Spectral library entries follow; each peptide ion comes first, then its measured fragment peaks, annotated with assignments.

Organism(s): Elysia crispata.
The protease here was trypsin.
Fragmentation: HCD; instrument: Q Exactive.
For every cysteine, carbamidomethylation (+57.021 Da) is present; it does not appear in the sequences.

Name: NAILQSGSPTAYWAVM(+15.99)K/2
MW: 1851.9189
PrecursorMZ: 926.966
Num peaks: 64
129.102 19 y1-H2O
130.086 12 y1-NH3
133.043 11
136.076 79 immonium Y
147.113 15 y1
158.092 27 a2
159.092 17 immonium W
175.119 18
186.088 58 b2
201.123 13
216.099 8
217.134 9
218.059 11
223.108 12
225.123 9
227.176 8
240.134 12
242.151 18
246.127 8
247.109 8
265.117 40
271.175 12 a3
274.121 12
283.144 69
292.132 8
293.114 27
294.148 14 y2
299.171 100 b3
310.176 20
311.140 18
334.175 10
357.156 11
375.171 13
393.217 13 y3
400.256 15 y4-CH4SO
411.227 17
446.273 13
456.224 9
464.260 17 y4
502.233 9
524.308 9
546.464 9
563.750 8
604.299 8
646.303 13
650.335 21 y5
766.526 9
787.443 26
862.468 23
869.397 21
870.390 13
900.526 16
904.413 9
980.416 13
1060.556 15
1144.544 14
1161.599 29
1162.607 36
1260.679 11
1275.767 9
1313.630 12 y12
1314.602 12
1413.626 10
1490.767 15 y14-CH4SO
Match probability: 0.99

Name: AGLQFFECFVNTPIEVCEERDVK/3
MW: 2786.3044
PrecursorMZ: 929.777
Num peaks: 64
197.128 13
211.144 10
214.118 9
231.114 19
242.150 63 b3
246.182 36 y2
248.141 8
259.178 23
267.149 16
272.071 9
272.172 25
276.135 23
277.120 9
279.387 11
280.112 11
289.096 12
299.172 20 internal GLQ
308.107 20
330.144 11
340.187 10 internal PIE
344.197 12
353.183 8 b4-NH3
370.208 17 b4
381.216 9
389.218 8 internal LQF
393.564 9
406.183 11
406.242 8
407.173 15 internal CFV
419.139 17 internal FEC-H2O
437.150 38 internal FEC
452.164 12
468.246 15
472.258 22
517.293 16
518.206 8
534.233 13
584.221 11
605.237 10
619.327 12
634.230 9
646.354 14 y5
733.316 9
751.311 11
775.390 17 y6
935.419 34 y7
936.435 23
937.424 11
1034.481 32 y8
1128.511 15
1129.490 14
1163.539 25 y9
1164.515 17
1277.578 18
1356.653 12 y11-NH3
1373.671 100 y11
1375.662 39
1474.710 26 y12
1476.741 15
1571.754 18 y13-NH3
1588.752 39 y13
1590.748 19
1687.824 14 y14
2027.840 11
Match probability: 0.99

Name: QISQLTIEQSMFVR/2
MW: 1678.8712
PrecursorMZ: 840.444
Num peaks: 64
120.081 50 immonium F
126.055 9
129.066 23
129.102 45
130.065 17
133.042 17
136.076 72
138.055 20
147.113 14
155.082 19
159.092 53
169.096 11
169.133 18
173.128 14 internal IS-CO
175.119 40 y1
181.096 11
183.112 15 internal IS-H2O
186.124 20
196.144 40
197.129 56 internal LT-H2O
197.144 9
198.088 15 internal SQ-H2O
201.123 16 internal IS
211.108 10
214.155 89 a2
215.139 10 internal LT
216.098 56 internal SQ
224.140 25 b2-H2O
225.124 23 b2-NH3
242.150 35 b2
251.103 10
272.172 12
276.066 16
311.172 26 b3-H2O
312.154 15 b3-NH3
329.181 33 b3
371.239 13
422.205 17
432.246 9
439.230 16 b4-H2O
440.219 28 b4-NH3
523.831 10
552.305 15 y4
553.306 16 b5-NH3
633.806 10
636.338 9
639.329 20 y5
692.324 14
767.384 45 y6
831.940 10 precursor-NH3²⁺
842.278 10
842.445 59
896.429 71 y7
990.070 10
1009.524 56 y8
1011.534 15
1110.564 100 y9
1223.641 49 y10
1224.666 36
1225.646 14
1351.693 19 y11
1352.721 12
1438.740 83 y12
1649.836 14
Match probability: 0.99